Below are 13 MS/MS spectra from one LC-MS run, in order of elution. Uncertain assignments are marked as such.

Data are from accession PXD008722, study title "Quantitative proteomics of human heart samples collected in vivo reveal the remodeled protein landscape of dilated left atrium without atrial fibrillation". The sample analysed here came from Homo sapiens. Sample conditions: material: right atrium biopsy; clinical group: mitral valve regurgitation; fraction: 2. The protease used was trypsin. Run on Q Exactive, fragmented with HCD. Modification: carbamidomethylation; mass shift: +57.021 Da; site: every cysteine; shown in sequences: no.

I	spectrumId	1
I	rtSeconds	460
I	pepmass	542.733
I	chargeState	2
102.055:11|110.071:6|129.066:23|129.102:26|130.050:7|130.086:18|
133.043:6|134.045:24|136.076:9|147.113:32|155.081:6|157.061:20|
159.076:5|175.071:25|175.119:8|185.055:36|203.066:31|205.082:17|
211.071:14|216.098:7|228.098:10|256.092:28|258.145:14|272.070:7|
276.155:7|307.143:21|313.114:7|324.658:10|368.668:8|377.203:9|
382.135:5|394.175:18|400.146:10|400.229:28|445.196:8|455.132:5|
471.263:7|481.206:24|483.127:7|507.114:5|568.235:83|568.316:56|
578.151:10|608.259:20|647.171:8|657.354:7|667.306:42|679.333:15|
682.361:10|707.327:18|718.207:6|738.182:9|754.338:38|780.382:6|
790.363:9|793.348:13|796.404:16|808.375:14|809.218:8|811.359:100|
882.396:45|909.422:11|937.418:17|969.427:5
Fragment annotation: 129.07 AG internal, 129.10 y1-H2O, 130.09 y1-NH3, 133.04 imm C(cam), 147.11 y1, 159.08 SA internal, 175.07 a2, 185.06 b2-H2O, 203.07 b2, 216.10 SAG internal, 256.09 b3-H2O, 307.14 y2, 313.11 b4-H2O, 368.67 y7-H2O²⁺, 394.18 y3, 400.15 b5-H2O, 481.21 y4, 568.24 y5, 667.31 y6, 754.34 y7, 793.35 y8-H2O, 811.36 y8, 882.40 y9, 969.43 y10
Putative IDs:
1. N[Deamidated]SAGSVSSSCK, 99%

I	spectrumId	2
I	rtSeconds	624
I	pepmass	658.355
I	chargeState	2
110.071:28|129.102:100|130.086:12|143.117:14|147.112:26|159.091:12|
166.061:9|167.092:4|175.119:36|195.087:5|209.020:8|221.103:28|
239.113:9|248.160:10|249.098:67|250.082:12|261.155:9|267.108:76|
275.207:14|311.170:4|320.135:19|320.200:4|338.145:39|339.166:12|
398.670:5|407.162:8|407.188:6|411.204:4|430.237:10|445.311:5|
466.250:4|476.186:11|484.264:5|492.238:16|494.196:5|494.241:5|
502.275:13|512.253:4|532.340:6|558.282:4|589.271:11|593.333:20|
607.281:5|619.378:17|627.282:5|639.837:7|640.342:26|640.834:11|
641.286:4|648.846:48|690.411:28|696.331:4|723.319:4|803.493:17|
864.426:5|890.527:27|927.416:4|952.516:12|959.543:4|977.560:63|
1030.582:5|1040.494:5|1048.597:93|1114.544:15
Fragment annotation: 110.07 imm H, 129.10 y1-H2O, 130.09 y1-NH3, 147.11 y1, 239.11 a2, 249.10 b2-H2O, 267.11 b2, 275.21 y2, 320.14 b3-H2O, 338.15 b3, 407.16 b4-H2O, 445.31 y4, 494.20 b5-H2O, 532.34 y5, 593.33 y12²⁺, 607.28 b6-H2O, 619.38 y6, 648.85 precursor-H2O²⁺, 690.41 y7, 696.33 b7, 803.49 y8, 890.53 y9, 927.42 b10, 959.54 y10-H2O, 977.56 y10, 1030.58 y11-H2O, 1040.49 b11, 1048.60 y11
Putative IDs:
1. EHASSLASSGLKK selected as M+1, 99%

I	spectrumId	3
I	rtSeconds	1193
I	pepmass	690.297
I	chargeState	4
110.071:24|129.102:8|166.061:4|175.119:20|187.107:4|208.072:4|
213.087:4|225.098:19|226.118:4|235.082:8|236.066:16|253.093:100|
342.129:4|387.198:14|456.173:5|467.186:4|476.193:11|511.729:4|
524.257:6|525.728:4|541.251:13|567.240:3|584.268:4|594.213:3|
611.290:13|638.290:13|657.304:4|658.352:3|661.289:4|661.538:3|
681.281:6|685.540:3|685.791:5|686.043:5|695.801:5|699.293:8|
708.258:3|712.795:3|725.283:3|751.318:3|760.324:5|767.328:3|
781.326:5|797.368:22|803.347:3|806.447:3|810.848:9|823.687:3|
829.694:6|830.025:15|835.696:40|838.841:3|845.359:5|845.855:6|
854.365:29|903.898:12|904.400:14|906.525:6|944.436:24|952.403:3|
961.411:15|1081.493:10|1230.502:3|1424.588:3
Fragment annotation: 110.07 imm H, 175.12 y1, 187.11 VS internal, 213.09 PD internal, 225.10 a2, 235.08 b2-H2O, 253.09 b2, 342.13 PDE internal, 387.20 y3, 456.17 PDEN internal, 467.19 b8-H2O²⁺, 476.19 b8²⁺, 524.26 y4, 525.73 b9²⁺, 541.25 y8²⁺, 584.27 PDENK internal, 594.21 b5, 611.29 y5, 638.29 y10²⁺, 661.29 y22⁴⁺, 661.54 y22⁴⁺+i, 685.54 precursor-H2O⁴⁺, 685.79 precursor-NH3⁴⁺, 686.04 precursor-NH3⁴⁺+i, 695.80 y11²⁺, 699.29 PDENKD internal, 708.26 b6, 751.32 y12-H2O²⁺, 760.32 y12²⁺, 797.37 y6, 803.35 y20³⁺, 810.85 y13²⁺, 835.70 y21³⁺, 838.84 b15²⁺, 845.36 y14-H2O²⁺, 845.86 y14-NH3²⁺, 854.37 y14²⁺, 903.90 y15²⁺, 904.40 y15²⁺+i, 944.44 y7, 952.40 y16-H2O²⁺, 961.41 y16²⁺, 1081.49 y8
Putative IDs:
1. DHPDENKDVSTEN[Deamidated]GHHFWSHPDR selected as M+1, 90%

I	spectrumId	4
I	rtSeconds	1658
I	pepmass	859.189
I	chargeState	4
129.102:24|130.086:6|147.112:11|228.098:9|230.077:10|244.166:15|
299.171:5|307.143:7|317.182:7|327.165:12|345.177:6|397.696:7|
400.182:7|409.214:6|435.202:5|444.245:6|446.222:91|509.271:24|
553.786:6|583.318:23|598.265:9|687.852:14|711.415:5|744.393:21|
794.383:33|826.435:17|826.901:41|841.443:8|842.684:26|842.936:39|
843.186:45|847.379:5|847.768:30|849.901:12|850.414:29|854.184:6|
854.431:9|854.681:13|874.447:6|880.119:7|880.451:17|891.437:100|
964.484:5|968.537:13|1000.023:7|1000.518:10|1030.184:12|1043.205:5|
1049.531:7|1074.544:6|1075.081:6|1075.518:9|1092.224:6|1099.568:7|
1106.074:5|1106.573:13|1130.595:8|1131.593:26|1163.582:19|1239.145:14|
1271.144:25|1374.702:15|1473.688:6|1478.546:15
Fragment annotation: 129.10 y1-H2O, 130.09 y1-NH3, 147.11 y1, 228.10 b3-H2O, 307.14 y2, 317.18 a4, 327.17 b4-H2O, 345.18 b4, 397.70 y7²⁺, 435.20 y4, 444.25 b5, 446.22 y8²⁺, 553.79 y10²⁺, 598.27 y5, 794.38 y7, 842.68 precursor-CH4SO⁴⁺, 842.94 precursor-CH4SO⁴⁺+i, 843.19 precursor-CH4SO⁴⁺+2i, 847.77 b24³⁺, 854.18 precursor-H2O⁴⁺, 854.43 precursor-NH3⁴⁺, 854.68 precursor-NH3⁴⁺+i, 880.12 b25³⁺, 880.45 b25³⁺+i, 891.44 y8, 1000.02 b19²⁺, 1000.52 b19²⁺+i, 1106.07 b21²⁺, 1106.57 y10, 1163.58 b22²⁺, 1271.14 b24²⁺
Putative IDs:
1. ASSVVVSGTPIRRPMGQM[Oxidation]KPDDSKPPVYGACK selected as M+2, 55%
2. ASSVVVSGTPIRRPM[Oxidation]GQMKPDDSKPPVYGACK selected as M+2, 30%
3. another sequence or form, 15%

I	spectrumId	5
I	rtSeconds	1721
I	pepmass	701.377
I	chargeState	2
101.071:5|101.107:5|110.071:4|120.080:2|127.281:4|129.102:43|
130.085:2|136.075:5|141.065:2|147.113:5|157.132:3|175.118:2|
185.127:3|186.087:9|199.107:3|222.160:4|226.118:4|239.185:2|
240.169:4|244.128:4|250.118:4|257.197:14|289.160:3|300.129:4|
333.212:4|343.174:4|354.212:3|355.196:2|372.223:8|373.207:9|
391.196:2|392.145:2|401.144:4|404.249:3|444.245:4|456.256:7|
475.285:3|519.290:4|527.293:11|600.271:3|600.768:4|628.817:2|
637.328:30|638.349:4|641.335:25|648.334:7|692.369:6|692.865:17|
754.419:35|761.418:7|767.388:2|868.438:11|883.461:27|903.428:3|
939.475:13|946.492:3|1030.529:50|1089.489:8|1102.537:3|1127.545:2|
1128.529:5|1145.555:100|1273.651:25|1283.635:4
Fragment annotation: 101.11 a1, 120.08 imm F, 157.13 AL-CO internal, 175.12 y1, 185.13 AL internal, 186.09 NA internal, 239.19 b2-H2O, 240.17 b2-NH3, 244.13 KD internal, 257.20 b2, 343.17 y3, 354.21 b3-H2O, 355.20 b3-NH3, 372.22 b3, 391.20 KDF internal, 392.15 DFE internal, 456.26 y4, 519.29 b4, 527.29 y5, 628.82 y11-NH3²⁺, 637.33 y11²⁺, 641.34 y6, 648.33 b5, 692.37 precursor-H2O²⁺, 692.87 precursor-NH3²⁺, 754.42 y7, 761.42 b6, 883.46 y8, 946.49 b8, 1030.53 y9, 1127.55 y10-H2O, 1128.53 y10-NH3, 1145.56 y10, 1273.65 y11
Putative IDs:
1. KKDFELNALN[Ammonia-loss]AR, 70%
2. another sequence or form, 30%

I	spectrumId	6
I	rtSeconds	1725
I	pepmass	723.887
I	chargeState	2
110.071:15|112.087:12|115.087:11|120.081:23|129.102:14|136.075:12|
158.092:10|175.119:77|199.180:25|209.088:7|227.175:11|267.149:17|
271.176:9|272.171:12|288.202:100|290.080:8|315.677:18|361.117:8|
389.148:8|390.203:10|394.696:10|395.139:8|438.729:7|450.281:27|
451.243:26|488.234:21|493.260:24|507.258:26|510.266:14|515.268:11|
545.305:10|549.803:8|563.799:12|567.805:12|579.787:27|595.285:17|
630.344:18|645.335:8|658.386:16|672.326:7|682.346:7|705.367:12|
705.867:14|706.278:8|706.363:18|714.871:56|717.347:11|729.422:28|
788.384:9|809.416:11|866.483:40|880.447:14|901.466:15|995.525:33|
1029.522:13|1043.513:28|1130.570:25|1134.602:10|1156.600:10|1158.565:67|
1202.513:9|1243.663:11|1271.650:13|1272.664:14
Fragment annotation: 110.07 imm H, 112.09 imm R-NH3, 120.08 imm F, 158.09 y1-NH3, 175.12 y1, 267.15 a2, 271.18 y2-NH3, 288.20 y2, 394.70 b6²⁺, 451.24 b3, 515.27 b8²⁺, 545.31 y4, 567.81 y9-NH3²⁺, 579.79 b9²⁺, 658.39 y5, 714.87 precursor-NH3²⁺, 717.35 b5, 729.42 y6, 788.38 b6, 866.48 y7, 901.47 b7, 995.53 y8, 1029.52 b8, 1130.57 a9, 1134.60 y9-NH3, 1158.57 b9, 1243.66 a10, 1271.65 b10, 1272.66 b10+i
Putative IDs:
1. FFREHALQELR selected as M+1, 99%

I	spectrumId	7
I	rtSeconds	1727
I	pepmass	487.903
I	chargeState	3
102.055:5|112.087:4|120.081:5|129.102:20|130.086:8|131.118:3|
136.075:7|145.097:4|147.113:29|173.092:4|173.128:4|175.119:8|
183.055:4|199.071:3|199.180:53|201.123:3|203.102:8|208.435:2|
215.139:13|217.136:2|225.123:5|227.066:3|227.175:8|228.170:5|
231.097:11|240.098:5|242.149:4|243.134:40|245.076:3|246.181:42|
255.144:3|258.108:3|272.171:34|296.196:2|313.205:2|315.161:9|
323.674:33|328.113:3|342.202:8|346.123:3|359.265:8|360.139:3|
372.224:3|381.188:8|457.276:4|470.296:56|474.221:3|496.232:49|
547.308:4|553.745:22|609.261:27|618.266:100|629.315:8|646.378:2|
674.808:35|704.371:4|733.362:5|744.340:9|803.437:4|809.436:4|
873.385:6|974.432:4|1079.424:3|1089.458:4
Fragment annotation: 102.06 imm E, 112.09 imm R-NH3, 175.12 y1, 199.18 a2, 203.10 TE-CO internal, 215.14 IE-CO internal, 225.12 IE-H2O internal, 227.07 ED-H2O internal, 227.18 b2, 231.10 TE internal, 243.13 IE internal, 245.08 ED internal, 255.14 y2-NH3, 272.17 y2, 315.16 y4-NH3²⁺, 323.67 y4²⁺, 328.11 EDT-H2O internal, 346.12 EDT internal, 381.19 y5²⁺, 496.23 y7²⁺, 553.75 y8²⁺, 609.26 y9-H2O²⁺, 618.27 y9²⁺, 629.32 y4-NH3, 674.81 y10²⁺, 744.34 y5-NH3, 873.39 y6-NH3, 974.43 y7-NH3, 1089.46 y8-NH3
Putative IDs:
1. LIEDTEDW[Dioxidation]RPR, 90%

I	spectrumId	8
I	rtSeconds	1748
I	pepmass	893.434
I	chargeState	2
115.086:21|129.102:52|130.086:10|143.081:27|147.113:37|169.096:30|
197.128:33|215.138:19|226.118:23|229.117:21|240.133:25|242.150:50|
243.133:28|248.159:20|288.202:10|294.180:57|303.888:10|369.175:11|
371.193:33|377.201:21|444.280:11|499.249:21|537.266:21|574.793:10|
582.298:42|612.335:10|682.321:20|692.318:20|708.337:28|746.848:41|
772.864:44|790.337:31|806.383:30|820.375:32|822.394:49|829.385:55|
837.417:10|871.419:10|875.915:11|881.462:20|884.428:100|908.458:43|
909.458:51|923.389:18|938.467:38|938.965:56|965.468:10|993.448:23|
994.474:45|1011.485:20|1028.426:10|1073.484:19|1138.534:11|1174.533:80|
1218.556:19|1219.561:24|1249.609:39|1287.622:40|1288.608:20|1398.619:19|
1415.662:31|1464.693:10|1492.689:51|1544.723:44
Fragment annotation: 115.09 a2, 129.10 y1-H2O, 130.09 y1-NH3, 143.08 b2, 147.11 y1, 197.13 LT-H2O internal, 215.14 LT internal, 229.12 VE internal, 242.15 b3, 294.18 y2, 371.19 b4, 499.25 b5, 537.27 y4, 612.34 b6, 682.32 b12²⁺, 708.34 y11²⁺, 746.85 b13²⁺, 772.86 y12²⁺, 820.38 b14²⁺, 822.39 y13²⁺, 884.43 precursor-H2O²⁺, 993.45 b9, 1073.48 y8, 1174.53 y9, 1249.61 b11, 1287.62 y10, 1415.66 y11, 1464.69 a13, 1492.69 b13, 1544.72 y12
Putative IDs:
1. AAVEQLTEEQKNEFK, carrying a sodium ion in place of a proton (+21.982 Da) at an undetermined site, 90%

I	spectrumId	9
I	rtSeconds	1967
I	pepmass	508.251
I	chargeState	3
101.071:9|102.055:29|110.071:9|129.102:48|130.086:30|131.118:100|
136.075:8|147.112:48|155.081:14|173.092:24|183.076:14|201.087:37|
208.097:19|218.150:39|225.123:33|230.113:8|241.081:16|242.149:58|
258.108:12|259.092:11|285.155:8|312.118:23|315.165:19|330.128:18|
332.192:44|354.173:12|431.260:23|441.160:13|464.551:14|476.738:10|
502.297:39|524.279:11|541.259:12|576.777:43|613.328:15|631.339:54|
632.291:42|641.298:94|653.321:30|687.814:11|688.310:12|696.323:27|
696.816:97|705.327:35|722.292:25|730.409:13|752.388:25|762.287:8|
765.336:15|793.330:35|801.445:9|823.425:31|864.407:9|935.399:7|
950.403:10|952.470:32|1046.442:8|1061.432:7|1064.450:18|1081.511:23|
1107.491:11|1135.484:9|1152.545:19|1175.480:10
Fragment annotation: 101.07 imm Q, 102.06 imm E, 129.10 y1-H2O, 130.09 y1-NH3, 147.11 y1, 173.09 EA-CO internal, 183.08 EA-H2O internal, 201.09 EA internal, 218.15 y2, 225.12 b2-NH3, 230.11 QE-CO internal, 242.15 b2, 258.11 QE internal, 285.16 AVN internal, 312.12 EAE-H2O internal, 315.17 y3-NH3, 330.13 EAE internal, 332.19 y3, 431.26 y4, 476.74 y9²⁺, 502.30 y5, 541.26 y10²⁺, 576.78 y11²⁺, 613.33 y6-H2O, 631.34 y6, 632.29 y12-H2O²⁺, 641.30 y12²⁺, 696.32 y13-H2O²⁺, 696.82 y13-NH3²⁺, 705.33 y13²⁺, 722.29 b6, 730.41 y7, 765.34 a7, 793.33 b7, 801.45 y8, 952.47 y9, 1081.51 y10, 1152.55 y11
Putative IDs:
1. LQEAEEAVEAVNAK and a sodium ion in place of a proton (+21.982 Da), position not fixed by the fragments, 90%

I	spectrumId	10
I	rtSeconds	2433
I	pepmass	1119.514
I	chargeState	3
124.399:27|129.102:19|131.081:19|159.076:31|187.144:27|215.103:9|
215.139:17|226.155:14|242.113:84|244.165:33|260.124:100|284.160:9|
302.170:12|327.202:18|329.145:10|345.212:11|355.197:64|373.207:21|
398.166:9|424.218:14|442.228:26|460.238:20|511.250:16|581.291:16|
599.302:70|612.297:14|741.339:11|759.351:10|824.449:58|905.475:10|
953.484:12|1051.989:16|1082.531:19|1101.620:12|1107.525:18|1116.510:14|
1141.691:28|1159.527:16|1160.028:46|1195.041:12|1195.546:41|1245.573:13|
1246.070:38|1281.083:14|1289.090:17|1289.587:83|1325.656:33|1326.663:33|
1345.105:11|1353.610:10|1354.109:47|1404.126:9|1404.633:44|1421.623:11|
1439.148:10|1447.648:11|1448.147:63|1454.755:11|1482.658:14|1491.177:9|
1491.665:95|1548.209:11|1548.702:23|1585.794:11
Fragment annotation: 129.10 y1-H2O, 131.08 a2, 159.08 b2, 187.14 TL-CO internal, 215.14 TL internal, 226.16 y2-H2O, 242.11 b3-H2O, 244.17 y2, 260.12 b3, 284.16 TLS-H2O internal, 302.17 TLS internal, 345.21 a4, 355.20 b4-H2O, 373.21 b4, 442.23 b5-H2O, 460.24 b5, 581.29 y5-H2O, 599.30 y5, 759.35 b8-H2O, 824.45 y7, 953.48 y8, 1082.53 y9, 1159.53 y20²⁺, 1160.03 y20²⁺+i, 1195.04 y21²⁺, 1195.55 y21²⁺+i, 1245.57 y22²⁺, 1246.07 y22²⁺+i, 1289.09 y23²⁺, 1289.59 y23²⁺+i, 1325.66 y12, 1326.66 y12+i, 1345.11 y24-NH3²⁺, 1353.61 y24²⁺, 1354.11 y24²⁺+i, 1404.13 y25²⁺, 1404.63 y25²⁺+i, 1447.65 y26²⁺, 1448.15 y26²⁺+i, 1482.66 b28-NH3²⁺
Putative IDs:
1. SATLSSTESTASEMQEEMKGSVEEPKPEEPK selected as M+3, 80%
2. SATLSSTESTASEMQ[Deamidated]EEMKGSVEEPKPEEPK selected as M+2, 20%

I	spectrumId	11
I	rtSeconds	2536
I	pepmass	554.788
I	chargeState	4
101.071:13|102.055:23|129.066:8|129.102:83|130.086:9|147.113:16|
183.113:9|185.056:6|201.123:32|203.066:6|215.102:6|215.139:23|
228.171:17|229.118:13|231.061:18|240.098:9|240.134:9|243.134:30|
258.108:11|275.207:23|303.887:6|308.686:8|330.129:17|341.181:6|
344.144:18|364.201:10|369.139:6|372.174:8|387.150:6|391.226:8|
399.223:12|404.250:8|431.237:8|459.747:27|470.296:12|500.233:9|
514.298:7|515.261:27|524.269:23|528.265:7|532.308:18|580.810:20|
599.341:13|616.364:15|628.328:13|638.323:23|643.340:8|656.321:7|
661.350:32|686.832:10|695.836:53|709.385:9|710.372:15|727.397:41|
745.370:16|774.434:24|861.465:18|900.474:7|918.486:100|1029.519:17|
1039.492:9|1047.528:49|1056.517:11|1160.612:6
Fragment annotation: 101.07 imm Q, 102.06 imm E, 129.10 y1-H2O, 130.09 y1-NH3, 147.11 y1, 183.11 SL-H2O internal, 201.12 SL internal, 203.07 DD-CO internal, 215.10 VD internal, 215.14 LE-CO internal, 228.17 b2, 229.12 DL internal, 231.06 DD internal, 243.13 LE internal, 258.11 Q[Deamidated]Q internal, 275.21 y2, 330.13 VDD internal, 344.14 DDL internal, 364.20 b6²⁺, 369.14 EQ[Deamidated]Q-H2O internal, 372.17 LEQ[Deamidated] internal, 387.15 EQ[Deamidated]Q internal, 404.25 y3, 431.24 y7²⁺, 459.75 y8²⁺, 470.30 b4, 500.23 LEQ[Deamidated]Q internal, 514.30 y4-H2O, 515.26 y9-H2O²⁺, 524.27 y9²⁺, 532.31 y4, 580.81 y10²⁺, 599.34 b5, 638.32 y11²⁺, 643.34 y5-H2O, 661.35 y5, 686.83 y12-H2O²⁺, 695.84 y12²⁺, 709.39 b6-H2O, 710.37 b6-NH3, 727.40 b6, 745.37 y13²⁺, 774.43 y6, 861.47 y7, 900.47 y8-H2O, 918.49 y8, 1029.52 y9-H2O, 1039.49 b9-NH3, 1047.53 y9, 1056.52 b9, 1160.61 y10
Putative IDs:
1. VKLEQ[Deamidated]QVDDLEGSLEQEKK, 90%
2. VKLEQQ[Deamidated]VDDLEGSLEQEKK, 10%

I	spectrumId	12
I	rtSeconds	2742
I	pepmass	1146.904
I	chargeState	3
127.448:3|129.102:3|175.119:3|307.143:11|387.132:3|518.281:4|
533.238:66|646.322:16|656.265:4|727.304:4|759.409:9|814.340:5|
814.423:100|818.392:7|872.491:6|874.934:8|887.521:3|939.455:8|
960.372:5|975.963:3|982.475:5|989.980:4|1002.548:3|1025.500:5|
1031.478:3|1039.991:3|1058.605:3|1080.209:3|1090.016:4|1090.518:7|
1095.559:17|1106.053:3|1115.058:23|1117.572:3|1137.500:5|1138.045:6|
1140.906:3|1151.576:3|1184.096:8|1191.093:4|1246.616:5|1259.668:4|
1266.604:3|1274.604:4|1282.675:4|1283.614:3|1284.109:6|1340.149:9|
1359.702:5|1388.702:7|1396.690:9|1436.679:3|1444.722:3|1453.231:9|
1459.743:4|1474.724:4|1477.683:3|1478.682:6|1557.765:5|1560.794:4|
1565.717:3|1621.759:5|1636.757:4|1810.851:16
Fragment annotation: 129.10 y1-H2O, 307.14 y2, 387.13 PEC internal, 533.24 y4, 646.32 y5, 759.41 y6, 818.39 b15²⁺, 872.49 y7, 874.93 b16²⁺, 939.46 b17²⁺, 982.48 b9, 989.98 b18²⁺, 1025.50 b19²⁺, 1090.02 b20²⁺, 1090.52 b20²⁺+i, 1095.56 b10, 1138.05 b21-H2O²⁺, 1259.67 y11, 1274.60 b24-H2O²⁺, 1283.61 b24²⁺, 1284.11 b24²⁺+i, 1340.15 b25²⁺, 1388.70 y12, 1396.69 b26²⁺, 1436.68 b13, 1444.72 b27-NH3²⁺, 1453.23 b27²⁺, 1459.74 y13, 1557.77 b29-NH3²⁺, 1560.79 y14
Putative IDs:
1. KAMKDGVHDIPEDAQLETAENSSVIIIPECK selected as M+1, 99%

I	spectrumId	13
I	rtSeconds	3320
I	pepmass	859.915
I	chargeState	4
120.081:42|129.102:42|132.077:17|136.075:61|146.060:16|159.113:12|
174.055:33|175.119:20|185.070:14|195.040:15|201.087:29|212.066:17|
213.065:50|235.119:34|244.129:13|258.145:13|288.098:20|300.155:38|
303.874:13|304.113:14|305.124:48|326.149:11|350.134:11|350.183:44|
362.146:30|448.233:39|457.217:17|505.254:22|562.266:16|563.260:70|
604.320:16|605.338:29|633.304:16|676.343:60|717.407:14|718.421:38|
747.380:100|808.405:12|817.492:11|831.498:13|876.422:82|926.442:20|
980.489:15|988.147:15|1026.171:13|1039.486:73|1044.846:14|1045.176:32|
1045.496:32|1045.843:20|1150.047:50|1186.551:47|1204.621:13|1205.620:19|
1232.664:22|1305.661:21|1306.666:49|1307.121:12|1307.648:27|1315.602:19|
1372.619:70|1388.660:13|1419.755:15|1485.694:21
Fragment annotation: 120.08 imm F, 136.08 imm Y, 175.12 y1, 201.09 EA internal, 244.13 DK internal, 258.15 KE internal, 288.10 b2-NH3, 300.16 LGE internal, 305.12 b2, 350.13 YAD internal, 362.15 b3, 448.23 y3, 457.22 b4-H2O, 562.27 b5, 563.26 y4, 676.34 y5, 747.38 y6, 876.42 y7, 988.15 y25³⁺, 1039.49 y8, 1044.85 y27³⁺, 1045.18 y27³⁺+i, 1150.05 y19²⁺, 1186.55 y9, 1307.12 y22²⁺, 1315.60 y10, 1372.62 y11, 1388.66 y23²⁺, 1485.69 y12
Putative IDs:
1. NW[Trp->Kynurenin]GLSVYADKPETTKEQLGEFYEALDCLR, 90%